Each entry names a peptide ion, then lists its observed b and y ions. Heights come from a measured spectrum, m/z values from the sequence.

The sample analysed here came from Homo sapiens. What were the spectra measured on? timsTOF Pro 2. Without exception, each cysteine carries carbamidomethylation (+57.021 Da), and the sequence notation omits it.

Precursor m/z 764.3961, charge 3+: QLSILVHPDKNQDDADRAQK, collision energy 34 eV
242.15 25 b2
251.66 46 y4++
329.18 26 b3
344.69 100 y6++
402.20 24 y7++
442.27 69 b4
459.72 42 y8++
502.31 43 y4
580.77 10 y10++
644.82 23 y11++
744.89 14 b13++
750.86 58 y13++
791.48 44 b7
803.40 11 y7
819.38 24 y14++
868.92 21 y15++
895.44 21 b16++
925.46 11 y16++
973.49 48 b17++
982.00 28 y17++
1003.56 29 b9
1025.52 73 y18++
1046.49 23 y9
1160.53 25 y10
1288.62 22 y11
1500.70 9 y13
1603.81 19 b14

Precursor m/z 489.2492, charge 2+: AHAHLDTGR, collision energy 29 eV
209.10 19 b2
280.14 36 b3
333.19 41 y3
448.22 62 y4
530.28 39 b5
561.30 35 y5
645.31 44 b6
698.36 100 y6
769.40 79 y7

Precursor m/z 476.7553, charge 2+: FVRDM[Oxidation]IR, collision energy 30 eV
288.20 19 y2
403.25 46 b3
435.24 100 y3
518.27 57 b4
550.27 14 y4
778.39 9 b6

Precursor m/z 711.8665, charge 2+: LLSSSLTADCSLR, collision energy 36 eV
227.18 20 b2
314.21 58 b3
488.27 38 b5
535.27 71 y4
650.29 9 y5
702.40 55 b7
721.33 21 y6
822.38 57 y7
935.46 76 y8
1022.49 9 y9
1109.53 9 y10
1196.56 100 y11

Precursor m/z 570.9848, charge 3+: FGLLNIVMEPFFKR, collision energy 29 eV
303.21 26 y2
318.18 38 b3
450.28 54 y3
477.75 36 y7++
527.28 54 y8++
545.31 14 b5
583.82 100 y9++
597.35 30 y4
658.39 40 b6
694.40 71 y5
697.39 71 y11++
823.45 19 y6
954.49 23 y7
1053.56 70 y8
1166.64 11 y9
1280.68 43 y10

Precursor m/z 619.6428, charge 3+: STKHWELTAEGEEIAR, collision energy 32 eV
246.16 41 y2
359.24 52 y3
385.19 61 b6++
441.73 55 b7++
454.24 25 b4
488.28 100 y4
492.25 28 b8++
527.77 28 b9++
592.29 23 b10++
617.33 35 y5
620.80 30 b11++
640.32 39 b5
674.35 78 y6
769.36 53 b6
803.39 59 y7
834.92 45 y14++
874.43 10 y8
885.44 21 y15++
975.47 72 y9
1054.53 58 b9
1088.56 26 y10
1217.60 12 y11
1369.64 11 b12